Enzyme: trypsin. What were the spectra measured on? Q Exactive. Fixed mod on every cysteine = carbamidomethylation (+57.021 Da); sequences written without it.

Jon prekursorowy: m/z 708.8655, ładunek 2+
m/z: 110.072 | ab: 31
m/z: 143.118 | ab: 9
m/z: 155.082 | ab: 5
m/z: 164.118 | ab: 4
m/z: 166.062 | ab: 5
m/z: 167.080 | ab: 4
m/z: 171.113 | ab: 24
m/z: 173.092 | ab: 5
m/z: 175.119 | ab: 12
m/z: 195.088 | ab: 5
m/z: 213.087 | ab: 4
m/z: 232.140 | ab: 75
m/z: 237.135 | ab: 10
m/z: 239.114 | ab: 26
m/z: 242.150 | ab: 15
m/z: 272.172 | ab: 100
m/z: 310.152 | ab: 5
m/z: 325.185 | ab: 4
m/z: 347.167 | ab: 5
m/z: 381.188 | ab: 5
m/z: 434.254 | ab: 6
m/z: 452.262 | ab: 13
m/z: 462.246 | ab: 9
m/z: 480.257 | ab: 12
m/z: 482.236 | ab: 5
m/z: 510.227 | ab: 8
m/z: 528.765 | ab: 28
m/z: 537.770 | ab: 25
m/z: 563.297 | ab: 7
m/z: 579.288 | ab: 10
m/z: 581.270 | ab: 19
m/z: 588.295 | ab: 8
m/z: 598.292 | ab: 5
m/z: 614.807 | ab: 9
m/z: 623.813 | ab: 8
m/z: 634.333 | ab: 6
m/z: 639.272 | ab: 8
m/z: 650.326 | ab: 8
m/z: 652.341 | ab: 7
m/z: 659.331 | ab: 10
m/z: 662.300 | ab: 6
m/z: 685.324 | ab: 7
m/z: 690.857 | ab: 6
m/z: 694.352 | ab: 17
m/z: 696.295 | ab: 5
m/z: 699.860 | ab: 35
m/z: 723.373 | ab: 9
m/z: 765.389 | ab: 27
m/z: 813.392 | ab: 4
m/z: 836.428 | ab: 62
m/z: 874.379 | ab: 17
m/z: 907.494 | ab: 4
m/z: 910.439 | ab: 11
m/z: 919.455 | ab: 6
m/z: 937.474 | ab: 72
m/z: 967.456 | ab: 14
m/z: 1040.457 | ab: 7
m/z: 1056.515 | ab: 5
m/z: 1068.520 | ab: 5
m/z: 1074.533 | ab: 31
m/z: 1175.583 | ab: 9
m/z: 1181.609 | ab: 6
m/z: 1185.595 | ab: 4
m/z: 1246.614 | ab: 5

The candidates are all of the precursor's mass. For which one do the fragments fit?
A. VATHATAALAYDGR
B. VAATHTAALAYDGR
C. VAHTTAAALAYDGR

B.

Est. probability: 99%
Assignments: 232.140 -> y2 | 937.474 -> y9 | 836.428 -> y8 | 699.860 -> precursor-18(2+) | 1074.533 -> y10 | 110.072 -> H immonium | 528.765 -> y10-18(2+) | 765.389 -> y7 | 239.114 -> internal TH | 537.770 -> y10(2+) | 171.113 -> b2 | 581.270 -> y5 | 694.352 -> y6 | 242.150 -> b3 | 452.262 -> a5 | 480.257 -> b5 | 175.119 -> y1 | 579.288 -> y11-18(2+) | 659.331 -> y13(2+) | 723.373 -> b8 | 614.807 -> y12-18(2+) | 1175.583 -> y11 | 143.118 -> a2 | 462.246 -> b5-18 | 588.295 -> y11(2+) | 623.813 -> y12(2+) | 510.227 -> y4 | 650.326 -> y13-18(2+) | 563.297 -> b6-18 | 652.341 -> b7 | 919.455 -> y9-18 | 634.333 -> b7-18 | 173.092 -> internal AT | 1246.614 -> y12 | 1056.515 -> y10-18 | 381.188 -> internal AATH | 310.152 -> internal ATH | 155.082 -> internal AT-18 | 347.167 -> y3 | 325.185 -> b4-18 | 1185.595 -> b12 | 907.494 -> b10